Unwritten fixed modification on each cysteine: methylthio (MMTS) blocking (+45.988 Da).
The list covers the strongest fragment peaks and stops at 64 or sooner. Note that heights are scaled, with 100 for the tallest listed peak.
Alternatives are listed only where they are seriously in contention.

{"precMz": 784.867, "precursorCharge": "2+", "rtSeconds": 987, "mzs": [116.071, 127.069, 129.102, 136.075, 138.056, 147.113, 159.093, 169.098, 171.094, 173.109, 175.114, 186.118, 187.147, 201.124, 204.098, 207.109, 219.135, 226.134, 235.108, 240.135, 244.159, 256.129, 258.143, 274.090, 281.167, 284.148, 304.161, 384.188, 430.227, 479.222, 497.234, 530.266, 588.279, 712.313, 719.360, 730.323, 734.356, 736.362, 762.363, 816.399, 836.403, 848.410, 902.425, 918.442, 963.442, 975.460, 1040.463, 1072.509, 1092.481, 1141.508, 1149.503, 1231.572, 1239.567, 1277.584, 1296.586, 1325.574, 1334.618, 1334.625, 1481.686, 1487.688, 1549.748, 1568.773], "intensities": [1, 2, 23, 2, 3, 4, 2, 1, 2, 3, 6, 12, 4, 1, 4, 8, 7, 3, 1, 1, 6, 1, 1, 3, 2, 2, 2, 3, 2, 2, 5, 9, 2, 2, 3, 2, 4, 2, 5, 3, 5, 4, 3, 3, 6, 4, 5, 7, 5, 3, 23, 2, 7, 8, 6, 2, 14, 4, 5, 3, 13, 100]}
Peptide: SFGKGEDECGIRPK (very high)
Modifications: only the fixed ones; Chemical formula: C65H105N19O22S2; Theoretical neutral mass: 1567.7123 Da; Backbone bonds with an ion: 10 of 13; Observed mass: 1567.719 Da; Order not fixed by the main ion series: C9-R12
Annotated peaks:
| m/z | ion |
|---|---|
| 147.113 | y_1 +K |
| 719.360 | y_6 |
| 848.410 | y_7 +E |
| 963.442 | y_8 +D |
| 1092.481 | y_9 +E |
| 1149.503 | y_10 +G |
| 1277.584 | y_11 +K |
| 1334.618 | y_12 +G |
| 1481.686 | y_13 +F |
| 235.108 | b_2 +SF |
| 1325.574 | b_12 |
| 129.102 | y_1-H2O |
| 588.279 | b_6-H2O |
| 207.109 | a_2 |

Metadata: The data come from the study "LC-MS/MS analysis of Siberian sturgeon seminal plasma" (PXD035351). Sample species: Acipenser baerii. Experimental condition: material: seminal plasma; treatment: LH-RH injection. Proteins were proteolysed with trypsin. The measurements were made on Orbitrap Exploris 480.